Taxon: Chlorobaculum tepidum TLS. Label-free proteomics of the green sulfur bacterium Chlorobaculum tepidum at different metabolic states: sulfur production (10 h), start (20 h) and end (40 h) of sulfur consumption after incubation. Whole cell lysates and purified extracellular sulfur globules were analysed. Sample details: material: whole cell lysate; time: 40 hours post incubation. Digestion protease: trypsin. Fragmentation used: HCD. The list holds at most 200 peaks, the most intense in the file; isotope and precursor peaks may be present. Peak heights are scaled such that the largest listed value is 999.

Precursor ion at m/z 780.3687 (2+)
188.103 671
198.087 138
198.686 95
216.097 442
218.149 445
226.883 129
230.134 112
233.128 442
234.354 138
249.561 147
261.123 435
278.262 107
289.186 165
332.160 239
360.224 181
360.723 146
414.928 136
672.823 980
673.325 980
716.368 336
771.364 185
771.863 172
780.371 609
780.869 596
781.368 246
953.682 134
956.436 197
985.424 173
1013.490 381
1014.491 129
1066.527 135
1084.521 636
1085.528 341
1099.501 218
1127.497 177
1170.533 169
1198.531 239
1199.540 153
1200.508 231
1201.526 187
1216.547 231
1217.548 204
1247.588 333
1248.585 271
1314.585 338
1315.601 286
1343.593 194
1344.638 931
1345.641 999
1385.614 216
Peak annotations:
  188.103 a(2)
  198.087 b(2)-H2O
  216.097 b(2)
  218.149 y(2)
  233.128 internal PY-CO
  261.123 internal PY
  289.186 y(3)
  332.160 internal PYA
  360.224 y(4)
  672.823 y(13)++
  673.325 y(13)++ isotope
  771.364 prec-H2O++
  771.863 prec-H2O++ isotope
  780.371 prec++
  780.869 prec++ isotope
  781.368 prec++ 2nd isotope
  1013.490 y(10)
  1014.491 y(10) isotope
  1084.521 y(11)
  1085.528 y(11) isotope
  1200.508 b(11)
  1247.588 y(12)
  1248.585 y(12) isotope
  1344.638 y(13)
  1345.641 y(13) isotope
Shortlist:
  NTPYASQVTSEAAAK + a sodium ion in place of a proton (+21.982 Da) (site open)	highly likely
Organism: Chlorobaculum tepidum